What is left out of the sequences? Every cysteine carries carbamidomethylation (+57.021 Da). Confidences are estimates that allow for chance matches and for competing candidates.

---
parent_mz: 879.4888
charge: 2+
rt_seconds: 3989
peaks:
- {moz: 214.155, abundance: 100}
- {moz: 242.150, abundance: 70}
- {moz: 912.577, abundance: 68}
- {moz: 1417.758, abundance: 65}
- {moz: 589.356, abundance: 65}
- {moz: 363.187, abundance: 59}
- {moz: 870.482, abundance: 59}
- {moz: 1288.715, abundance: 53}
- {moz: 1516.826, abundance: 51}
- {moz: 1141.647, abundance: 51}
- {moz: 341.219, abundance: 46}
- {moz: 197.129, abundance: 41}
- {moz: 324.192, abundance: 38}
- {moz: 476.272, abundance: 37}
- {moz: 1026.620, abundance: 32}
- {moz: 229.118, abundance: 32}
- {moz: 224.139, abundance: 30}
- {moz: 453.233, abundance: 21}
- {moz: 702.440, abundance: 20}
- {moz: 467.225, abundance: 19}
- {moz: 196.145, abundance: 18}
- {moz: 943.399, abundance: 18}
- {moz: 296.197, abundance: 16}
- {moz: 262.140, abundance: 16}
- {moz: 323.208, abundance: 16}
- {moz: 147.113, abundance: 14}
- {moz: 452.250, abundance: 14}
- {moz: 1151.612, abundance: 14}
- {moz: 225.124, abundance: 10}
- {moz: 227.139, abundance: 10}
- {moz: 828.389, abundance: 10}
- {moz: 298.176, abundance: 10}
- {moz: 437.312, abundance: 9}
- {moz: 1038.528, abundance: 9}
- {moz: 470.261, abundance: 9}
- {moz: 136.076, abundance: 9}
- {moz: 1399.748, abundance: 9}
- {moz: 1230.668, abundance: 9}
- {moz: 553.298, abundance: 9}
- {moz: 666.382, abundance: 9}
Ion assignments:
147.113 → y1
262.140 → y2
363.187 → y3
476.272 → y4
589.356 → y5
702.440 → y6
912.577 → y8
1026.620 → y9
1141.647 → y10
1288.715 → y11
1417.758 → y12
1516.826 → y13
242.150 → b2
341.219 → b3
470.261 → b4
1399.748 → y12-H2O
224.139 → b2-H2O
225.124 → b2-NH3
323.208 → b3-H2O
324.192 → b3-NH3
452.250 → b4-H2O
453.233 → b4-NH3
828.389 → b7-H2O
1038.528 → b9-H2O
1151.612 → b10-H2O
214.155 → a2
870.482 → parent-H2O²⁺
229.118 → internal VE
437.312 → internal PLIL
Best candidate: QLVEFDNPLILITDK
P(correct): 99%
Modified residues: none
Formula: C81H132N18O25
Calculated mass: 1756.9611 Da
Explained intensity: 86%
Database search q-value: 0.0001
From protein: Chaperonin GroEL 2 (groEL2, P22034)
Protein's organism: Synechocystis sp.
Measured neutral mass: 1756.963 Da
Order not shown by the fragments: Q1-L2, P8-L9

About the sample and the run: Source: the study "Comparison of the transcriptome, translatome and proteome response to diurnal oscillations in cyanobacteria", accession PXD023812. The sample derives from Synechocystis sp. PCC 6803 substr. GT-I. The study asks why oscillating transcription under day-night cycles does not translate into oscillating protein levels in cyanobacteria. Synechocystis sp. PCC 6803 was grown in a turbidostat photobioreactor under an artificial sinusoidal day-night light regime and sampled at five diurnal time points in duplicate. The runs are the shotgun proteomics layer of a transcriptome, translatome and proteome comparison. Recorded for this sample: strain: PCC 6803 substrain GT-I; material: cells; medium: BG-11; setting: turbidostat photobioreactor, artificial day-night light regime, 7% CO2. Digestion protease: trypsin. Instrument: Q Exactive HF; fragmentation: HCD.